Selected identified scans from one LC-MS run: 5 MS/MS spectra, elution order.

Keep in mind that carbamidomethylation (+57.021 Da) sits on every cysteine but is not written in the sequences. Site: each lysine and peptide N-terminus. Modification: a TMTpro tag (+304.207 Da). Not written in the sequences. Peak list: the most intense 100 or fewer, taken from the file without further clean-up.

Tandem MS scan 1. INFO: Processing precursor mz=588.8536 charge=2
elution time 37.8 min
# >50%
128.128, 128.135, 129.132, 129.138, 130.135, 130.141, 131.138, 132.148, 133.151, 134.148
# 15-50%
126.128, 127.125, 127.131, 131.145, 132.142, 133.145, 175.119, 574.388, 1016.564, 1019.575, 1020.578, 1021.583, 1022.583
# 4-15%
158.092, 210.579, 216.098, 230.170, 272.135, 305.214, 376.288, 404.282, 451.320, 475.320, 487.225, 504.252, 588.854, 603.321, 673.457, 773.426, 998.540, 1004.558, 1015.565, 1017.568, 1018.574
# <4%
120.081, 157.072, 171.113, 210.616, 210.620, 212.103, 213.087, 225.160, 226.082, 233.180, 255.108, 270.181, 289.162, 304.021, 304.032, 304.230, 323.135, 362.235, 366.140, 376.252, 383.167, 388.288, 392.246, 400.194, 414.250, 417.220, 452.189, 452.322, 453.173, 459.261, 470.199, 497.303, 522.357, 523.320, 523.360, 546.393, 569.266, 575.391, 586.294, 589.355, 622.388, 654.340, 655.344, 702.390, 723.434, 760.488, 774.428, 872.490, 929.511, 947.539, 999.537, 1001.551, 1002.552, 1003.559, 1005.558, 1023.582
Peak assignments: reporter ion = 129.13, reporter ion = 128.14, reporter ion = 130.14, reporter ion = 130.14, reporter ion = 129.14, reporter ion = 133.15, reporter ion = 128.13, reporter ion = 131.14, reporter ion = 132.15, reporter ion = 134.15, reporter ion = 127.13, reporter ion = 126.13, reporter ion = 133.15, reporter ion = 132.14, reporter ion = 127.13, reporter ion = 131.15, y1 = 175.12, b3 = 574.39, b2 = 475.32, p++ = 588.85, b1 = 404.28, intact tag = 305.21, y7 = 773.43, y2-NH3 = 272.14, y1-NH3 = 158.09, a1 = 376.29, b4 = 673.46, y4 = 504.25, y4-NH3 = 487.23, y5 = 603.32, y2 = 289.16, y5-NH3 = 586.29, y6 = 702.39, p++ iso1 = 589.36, AVV internal = 270.18, a3 = 546.39, b3 iso1 = 575.39, y3-NH3 = 400.19, y3 = 417.22, y7 iso1 = 774.43, b5 = 760.49
Possible sequences:
1. VAVVSQNR (very strong)
Modifications: only the fixed ones; Formula: C44[13C]7H90N14[15N]2O15; Share of listed intensity explained: 80%; Neutral mass: 1175.693 Da; Residues the ladder does not order: none

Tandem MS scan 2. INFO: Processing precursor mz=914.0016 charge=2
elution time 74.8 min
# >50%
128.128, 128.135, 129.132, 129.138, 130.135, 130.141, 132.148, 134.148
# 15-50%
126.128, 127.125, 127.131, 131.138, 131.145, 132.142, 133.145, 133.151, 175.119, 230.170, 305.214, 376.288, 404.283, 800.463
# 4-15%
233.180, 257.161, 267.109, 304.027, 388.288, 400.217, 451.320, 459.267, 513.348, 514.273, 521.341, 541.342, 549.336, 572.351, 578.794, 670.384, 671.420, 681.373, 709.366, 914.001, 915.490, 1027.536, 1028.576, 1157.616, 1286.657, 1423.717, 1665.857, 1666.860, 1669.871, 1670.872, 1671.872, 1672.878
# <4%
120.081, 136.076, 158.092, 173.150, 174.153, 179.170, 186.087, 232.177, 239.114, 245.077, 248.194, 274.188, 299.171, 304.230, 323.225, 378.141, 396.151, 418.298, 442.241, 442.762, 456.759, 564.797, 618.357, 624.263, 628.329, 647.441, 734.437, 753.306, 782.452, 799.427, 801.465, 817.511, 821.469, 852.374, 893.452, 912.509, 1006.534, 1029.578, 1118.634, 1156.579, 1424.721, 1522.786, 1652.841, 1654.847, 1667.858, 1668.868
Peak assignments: reporter ion = 129.13, reporter ion = 128.14, reporter ion = 129.14, reporter ion = 130.14, reporter ion = 130.14, reporter ion = 134.15, reporter ion = 128.13, reporter ion = 132.15, reporter ion = 127.13, reporter ion = 131.14, reporter ion = 133.15, reporter ion = 133.15, reporter ion = 132.14, reporter ion = 126.13, intact tag = 305.21, reporter ion = 131.15, reporter ion = 127.13, y7 = 800.46, b1 = 404.28, a1 = 376.29, y1 = 175.12, b7++ = 578.79, y12 = 1423.72, b6++ = 514.27, y6 = 671.42, p++ = 914.00, y10 = 1157.62, y11 = 1286.66, y4 = 459.27, y9 = 1028.58, b2 = 541.34, HE internal = 267.11, b3 = 670.38, y2-NH3 = 257.16, y5 = 572.35, b6 = 1027.54, a2 = 513.35, y7 iso1 = 801.47, b4 = 799.43, b7 = 1156.58, y1-NH3 = 158.09, y12 iso1 = 1424.72, GQ internal = 186.09, HEE-H2O internal = 378.14, HEE internal = 396.15, y7-H2O = 782.45, HE-CO internal = 239.11, b8++ = 628.33, y4-NH3 = 442.24, IGQ internal = 299.17, y2 = 274.19, y9 iso1 = 1029.58, DE internal = 245.08
Possible sequences:
1. VHEEIDEVIGQVR (very strong)
Modifications: only the fixed ones; Formula: C73[13C]7H132N20[15N]2O26; Share of listed intensity explained: 85%; Neutral mass: 1825.989 Da; Residues the ladder does not order: I5-D6, G10-Q11

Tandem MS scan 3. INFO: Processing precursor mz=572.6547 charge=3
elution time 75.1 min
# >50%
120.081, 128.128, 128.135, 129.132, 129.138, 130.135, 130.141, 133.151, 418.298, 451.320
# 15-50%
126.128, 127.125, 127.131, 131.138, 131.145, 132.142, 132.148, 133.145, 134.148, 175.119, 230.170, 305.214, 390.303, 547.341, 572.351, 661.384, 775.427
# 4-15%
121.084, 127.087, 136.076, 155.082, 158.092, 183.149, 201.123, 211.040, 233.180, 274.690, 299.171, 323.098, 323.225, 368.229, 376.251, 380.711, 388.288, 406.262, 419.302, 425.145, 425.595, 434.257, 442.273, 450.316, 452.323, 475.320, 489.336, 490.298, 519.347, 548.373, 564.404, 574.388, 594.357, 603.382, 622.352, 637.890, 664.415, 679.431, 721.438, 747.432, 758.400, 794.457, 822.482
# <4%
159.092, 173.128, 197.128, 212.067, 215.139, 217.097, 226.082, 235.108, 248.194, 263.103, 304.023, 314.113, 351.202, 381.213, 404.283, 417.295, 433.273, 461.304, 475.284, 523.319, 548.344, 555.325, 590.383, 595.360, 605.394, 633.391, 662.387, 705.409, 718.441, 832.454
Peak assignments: Imm-F = 120.08, y1 = 451.32, reporter ion = 129.13, reporter ion = 128.14, b1 = 418.30, reporter ion = 130.14, reporter ion = 133.15, reporter ion = 128.13, reporter ion = 129.14, reporter ion = 130.14, reporter ion = 134.15, reporter ion = 132.15, reporter ion = 127.13, reporter ion = 126.13, reporter ion = 133.15, reporter ion = 132.14, intact tag = 305.21, reporter ion = 131.14, reporter ion = 127.13, b2 = 547.34, reporter ion = 131.15, b4 = 775.43, b3 = 661.38, a1 = 390.30, y2 = 564.40, y1 iso1 = 452.32, y3 = 679.43, b4-NH3 = 758.40, a4 = 747.43, y4 = 794.46, b1 iso1 = 419.30, Imm-F iso1 = 121.08, a2 = 519.35, b3 iso1 = 662.39, b2 iso1 = 548.34, a3 = 633.39, FD internal = 263.10, FD-CO internal = 235.11
Possible sequences:
1. LENNFDDIK (very strong)
Modifications: only the fixed ones; Formula: C64[13C]14H124N14[15N]4O24; Share of listed intensity explained: 77%; Protein's organism: Rattus norvegicus; Neutral mass: 1714.942 Da; Residues the ladder does not order: none

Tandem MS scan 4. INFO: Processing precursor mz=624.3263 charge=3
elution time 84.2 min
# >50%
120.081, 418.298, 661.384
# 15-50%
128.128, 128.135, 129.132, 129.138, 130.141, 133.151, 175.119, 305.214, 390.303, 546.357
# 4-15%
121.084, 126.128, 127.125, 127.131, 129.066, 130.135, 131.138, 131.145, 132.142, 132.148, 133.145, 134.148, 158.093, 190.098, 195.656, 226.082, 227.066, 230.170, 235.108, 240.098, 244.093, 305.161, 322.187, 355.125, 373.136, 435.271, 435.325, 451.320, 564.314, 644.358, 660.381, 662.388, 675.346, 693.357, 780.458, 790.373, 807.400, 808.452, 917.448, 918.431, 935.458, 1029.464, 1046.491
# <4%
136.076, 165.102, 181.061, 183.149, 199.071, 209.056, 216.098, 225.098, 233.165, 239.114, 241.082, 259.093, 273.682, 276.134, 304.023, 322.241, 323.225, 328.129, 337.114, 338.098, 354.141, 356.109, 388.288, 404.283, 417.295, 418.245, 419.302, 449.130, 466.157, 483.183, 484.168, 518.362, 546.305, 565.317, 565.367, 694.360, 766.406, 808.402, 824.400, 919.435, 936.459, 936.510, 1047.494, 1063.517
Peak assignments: Imm-F = 120.08, b3 = 661.38, b1 = 418.30, y1 = 175.12, reporter ion = 128.14, b2 = 546.36, reporter ion = 129.13, a1 = 390.30, intact tag = 305.21, reporter ion = 129.14, reporter ion = 128.13, reporter ion = 130.14, reporter ion = 133.15, reporter ion = 134.15, reporter ion = 132.15, y6 = 807.40, reporter ion = 130.14, y3 = 435.27, y4 = 564.31, reporter ion = 127.13, reporter ion = 133.15, QD internal = 244.09, y2 = 322.19, reporter ion = 126.13, reporter ion = 131.14, reporter ion = 132.14, y7 = 935.46, reporter ion = 131.15, b3 iso1 = 662.39, y5 = 693.36, y2-NH3 = 305.16, reporter ion = 127.13, y7-NH3 = 918.43, b4 = 808.45, y1-NH3 = 158.09, y8-NH3 = 1046.49, NEE internal = 373.14, NEE-H2O internal = 355.13, Imm-F iso1 = 121.08, y6-NH3 = 790.37, y5-H2O = 675.35, y7-H2O = 917.45, a4 = 780.46, b3-NH3 = 644.36, b1 iso1 = 419.30, EE internal = 259.09, y8 = 1063.52, y3-NH3 = 418.25, y4-H2O = 546.31, y6 iso1 = 808.40, FQ internal = 276.13, y7 iso1 = 936.46, y5 iso1 = 694.36, y4 iso1 = 565.32, b5 = 936.51, EE-H2O internal = 241.08, y7-NH3 iso1 = 919.44, QD-CO internal = 216.10, y8-NH3 iso1 = 1047.49, a2 = 518.36
Possible sequences:
1. IQDFQQNEELFR (very strong)
Modifications: only the fixed ones; Formula: C77[13C]7H128N20[15N]2O26; Share of listed intensity explained: 84%; Protein's organism: Rattus norvegicus; Neutral mass: 1869.957 Da; Residues the ladder does not order: none

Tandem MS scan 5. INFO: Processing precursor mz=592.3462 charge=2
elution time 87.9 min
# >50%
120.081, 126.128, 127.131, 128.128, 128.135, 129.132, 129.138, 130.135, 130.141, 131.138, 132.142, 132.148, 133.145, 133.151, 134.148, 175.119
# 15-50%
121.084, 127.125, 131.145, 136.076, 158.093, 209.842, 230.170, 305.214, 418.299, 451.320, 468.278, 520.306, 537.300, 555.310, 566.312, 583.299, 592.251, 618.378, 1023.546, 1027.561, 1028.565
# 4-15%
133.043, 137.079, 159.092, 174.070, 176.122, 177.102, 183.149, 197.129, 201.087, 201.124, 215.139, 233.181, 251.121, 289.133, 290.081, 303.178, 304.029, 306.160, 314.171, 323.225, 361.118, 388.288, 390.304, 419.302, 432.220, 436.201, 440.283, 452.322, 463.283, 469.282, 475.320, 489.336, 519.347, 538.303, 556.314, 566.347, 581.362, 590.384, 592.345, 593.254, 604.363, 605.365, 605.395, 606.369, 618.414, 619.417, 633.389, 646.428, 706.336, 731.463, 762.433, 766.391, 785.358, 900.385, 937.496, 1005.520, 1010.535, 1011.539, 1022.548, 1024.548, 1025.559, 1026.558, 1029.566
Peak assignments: reporter ion = 128.14, reporter ion = 129.13, Imm-F = 120.08, reporter ion = 133.15, reporter ion = 130.14, reporter ion = 128.13, reporter ion = 134.15, y1 = 175.12, reporter ion = 132.15, reporter ion = 127.13, reporter ion = 130.14, reporter ion = 129.14, reporter ion = 131.14, reporter ion = 133.15, reporter ion = 132.14, reporter ion = 126.13, reporter ion = 131.15, reporter ion = 127.13, b3 = 618.38, b1 = 418.30, intact tag = 305.21, y1-NH3 = 158.09, y4 = 566.31, Imm-F iso1 = 121.08, b4 = 731.46, y2-NH3 = 289.13, a1 = 390.30, AEI internal = 314.17, p++ = 592.35, b2 = 489.34, y3-NH3 = 436.20, y2 = 306.16, y6 = 766.39, a3 = 590.38, b1 iso1 = 419.30, y1 iso1 = 176.12
Possible sequences:
1. IAEIFMR (very strong)
Modifications: only the fixed ones; Formula: C48[13C]7H91N11[15N]2O13S; Share of listed intensity explained: 70%; Neutral mass: 1182.678 Da; Residues the ladder does not order: none
Likely interfering peptide: YSPLGDMLCEAGR (3+, m/z 591.63): y3 = 303.18, y4 = 432.22, b2 = 555.31, y5 = 592.25, b6 = 937.50

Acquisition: The sample is from Rattus norvegicus. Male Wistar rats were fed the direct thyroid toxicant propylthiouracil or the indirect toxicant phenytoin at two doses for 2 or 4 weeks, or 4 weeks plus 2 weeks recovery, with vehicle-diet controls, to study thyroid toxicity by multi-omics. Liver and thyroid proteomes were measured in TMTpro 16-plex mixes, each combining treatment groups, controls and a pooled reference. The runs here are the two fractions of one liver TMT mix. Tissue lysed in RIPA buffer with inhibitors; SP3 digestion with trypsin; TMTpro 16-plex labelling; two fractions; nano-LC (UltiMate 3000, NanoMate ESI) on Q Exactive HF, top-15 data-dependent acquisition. The sample: strain: Wistar (RjHan:WI), male; material: liver; fraction: 2. Proteins were digested with trypsin. Precursors were fragmented using HCD; instrument: Q Exactive HF.